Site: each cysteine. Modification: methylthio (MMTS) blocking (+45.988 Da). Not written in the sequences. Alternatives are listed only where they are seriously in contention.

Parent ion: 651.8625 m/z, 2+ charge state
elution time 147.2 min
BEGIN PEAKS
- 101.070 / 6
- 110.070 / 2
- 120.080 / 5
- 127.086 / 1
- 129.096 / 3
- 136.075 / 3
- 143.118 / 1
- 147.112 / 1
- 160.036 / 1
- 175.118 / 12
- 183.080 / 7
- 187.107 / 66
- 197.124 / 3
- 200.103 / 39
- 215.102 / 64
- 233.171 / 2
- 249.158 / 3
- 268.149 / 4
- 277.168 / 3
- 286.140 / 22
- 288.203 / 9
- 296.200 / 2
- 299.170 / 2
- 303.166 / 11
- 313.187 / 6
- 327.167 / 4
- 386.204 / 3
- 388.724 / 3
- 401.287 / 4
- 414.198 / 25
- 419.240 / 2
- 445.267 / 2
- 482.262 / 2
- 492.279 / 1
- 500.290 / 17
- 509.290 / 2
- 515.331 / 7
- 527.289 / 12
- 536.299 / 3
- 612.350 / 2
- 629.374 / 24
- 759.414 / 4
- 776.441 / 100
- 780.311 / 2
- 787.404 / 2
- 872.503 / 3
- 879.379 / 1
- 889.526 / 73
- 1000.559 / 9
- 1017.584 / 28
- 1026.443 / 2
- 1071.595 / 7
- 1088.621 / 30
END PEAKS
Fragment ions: y1 +R (175.118), y2 +L (288.203), y3 +L (401.287), y4 +N (515.331), y5 +N (629.374), y6 +F (776.441), y6++ (388.724), y7 +I (889.526), y7++ (445.267), y8 +Q (1017.584), y9 +A (1088.621), b2 +DV (215.102), b3 +A (286.140), b4 +Q (414.198), y5-NH3 (612.350), y6-NH3 (759.414), y7-NH3 (872.503), y8-NH3 (1000.559), y9-NH3 (1071.595), y9-NH3++ (536.299), a2 (187.107), a4 (386.204), internal AQ (200.103), internal VAQ (299.170), internal AQI (313.187), imm Q (101.070), imm F (120.080)
Sequence: DVAQIFNNLLR [99%]
Modifications: none
Chemical formula: C58H95N17O17
Calculated mass: 1301.7092 Da
Backbone bonds with an ion: 9 of 10
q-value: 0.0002
Protein match: Calcium-binding protein 39 (HPBE_LOCUS12009, A0A183FUU5)
Observed mass: 1301.710 Da

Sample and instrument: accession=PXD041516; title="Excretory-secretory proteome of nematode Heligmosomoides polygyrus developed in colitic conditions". Organism(s): Heligmosomoides polygyrus bakeri. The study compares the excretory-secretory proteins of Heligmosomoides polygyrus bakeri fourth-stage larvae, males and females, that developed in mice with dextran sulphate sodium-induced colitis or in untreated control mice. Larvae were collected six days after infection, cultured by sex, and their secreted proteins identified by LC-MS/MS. Recorded for this sample: material: excretory-secretory products; time: L4 stage (6 days post infection). The digest was prepared with trypsin. The mass spectrometer used for acquisition was LTQ Orbitrap Elite.